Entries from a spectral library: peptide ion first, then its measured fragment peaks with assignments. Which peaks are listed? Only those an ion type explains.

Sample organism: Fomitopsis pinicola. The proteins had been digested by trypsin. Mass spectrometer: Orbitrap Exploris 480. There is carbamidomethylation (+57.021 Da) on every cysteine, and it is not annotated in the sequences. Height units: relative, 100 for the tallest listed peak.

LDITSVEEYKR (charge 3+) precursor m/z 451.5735
158.094 15 y1-NH3
175.119 39 y1
201.124 100 a2
229.118 42 b2
455.734 17 y7^2
506.262 42 y8^2
595.318 27 y4
724.357 81 y5
823.432 27 y6
910.465 70 y7
1011.510 47 y8
Estimated probability: 99%

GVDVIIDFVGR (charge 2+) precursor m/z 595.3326
120.081 64 F immonium
129.101 77 a2
157.097 44 b2
175.119 42 y1
272.125 78 b3
478.279 33 y4
593.308 34 y5
706.387 100 y6
819.472 95 y7
1033.573 25 y9
1034.570 29 y9 iso1
Estimated probability: 99%